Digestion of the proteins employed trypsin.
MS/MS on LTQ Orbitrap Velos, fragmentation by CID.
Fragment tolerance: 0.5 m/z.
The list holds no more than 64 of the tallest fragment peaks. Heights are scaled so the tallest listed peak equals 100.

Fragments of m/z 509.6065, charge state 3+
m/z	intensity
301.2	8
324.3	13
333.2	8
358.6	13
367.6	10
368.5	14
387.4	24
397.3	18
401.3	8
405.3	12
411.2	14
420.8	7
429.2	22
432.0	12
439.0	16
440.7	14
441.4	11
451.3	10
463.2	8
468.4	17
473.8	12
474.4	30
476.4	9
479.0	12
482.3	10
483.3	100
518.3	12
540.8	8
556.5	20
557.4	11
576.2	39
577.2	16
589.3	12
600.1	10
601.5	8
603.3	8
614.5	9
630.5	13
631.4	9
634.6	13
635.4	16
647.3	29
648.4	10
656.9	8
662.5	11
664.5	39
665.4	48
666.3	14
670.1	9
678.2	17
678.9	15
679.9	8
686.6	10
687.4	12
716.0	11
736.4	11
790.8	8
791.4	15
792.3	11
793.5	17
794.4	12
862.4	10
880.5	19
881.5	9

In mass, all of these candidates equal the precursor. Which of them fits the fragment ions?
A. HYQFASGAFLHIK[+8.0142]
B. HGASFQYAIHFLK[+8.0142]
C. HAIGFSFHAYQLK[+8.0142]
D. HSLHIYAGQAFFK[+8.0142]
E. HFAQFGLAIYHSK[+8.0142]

A
b and y ions matched to peaks: 22 for A, 11 for B, 3 for C, 3 for D and 3 for E.

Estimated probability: 0.99
Explained peaks:
301.2,b2
333.2,y5(2+)
397.3,y7(2+)
401.3,a3
405.3,y3
411.2,b3-18
429.2,b3
440.7,y8(2+)
476.4,y9(2+)
518.3,y4
540.8,y10-18(2+)
576.2,b4
577.2,b4 iso1
630.5,b11(2+)
647.3,b5
648.4,b5 iso1
665.4,y5
666.3,y5 iso1
736.4,y6
793.5,y7
862.4,b8
880.5,y8
881.5,y8 iso1